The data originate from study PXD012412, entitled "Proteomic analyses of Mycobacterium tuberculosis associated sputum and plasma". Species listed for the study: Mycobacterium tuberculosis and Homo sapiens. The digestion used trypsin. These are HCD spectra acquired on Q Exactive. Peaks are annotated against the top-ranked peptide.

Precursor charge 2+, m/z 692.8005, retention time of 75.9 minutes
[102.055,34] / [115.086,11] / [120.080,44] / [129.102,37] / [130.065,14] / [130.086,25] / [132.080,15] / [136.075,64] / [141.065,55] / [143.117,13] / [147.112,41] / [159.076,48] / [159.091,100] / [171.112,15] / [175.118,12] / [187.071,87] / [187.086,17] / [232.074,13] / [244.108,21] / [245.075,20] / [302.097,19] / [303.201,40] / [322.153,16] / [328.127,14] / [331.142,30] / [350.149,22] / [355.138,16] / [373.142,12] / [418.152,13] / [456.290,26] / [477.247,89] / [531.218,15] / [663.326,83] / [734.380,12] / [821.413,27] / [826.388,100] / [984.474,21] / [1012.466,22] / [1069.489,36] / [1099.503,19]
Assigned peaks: y1 +K at 147.112, y3 +GV at 303.201, y4 +C[Propionamide] at 477.247, y5 +W at 663.326, y6 +Y at 826.388, y7 +W at 1012.466, y8 +G at 1069.489, b2 +AD at 187.071, y1-H2O at 129.102, y1-NH3 at 130.086, a2 at 159.076, int(C[Propionamide]G) at 232.074, int(GW) at 244.108, int(DE) at 245.075, int(DEG) at 302.097, int(WY-CO) at 322.153, int(C[Propionamide]GV) at 331.142, int(WY) at 350.149, int(WC[Propionamide]G) at 418.152, Imm-E at 102.055, Imm-Y at 136.075, Imm-W at 159.091
Best match: ADEGWYWC[Propionamide]GVK, probability 90%
Modifications: propionamide on C8 | Precursor error: -3.8 ppm | Bonds covered: 8 of 10 | Species: Homo sapiens | Neutral mass: 1383.586 Da | Residues the ladder does not order: A1-D2, G9-V10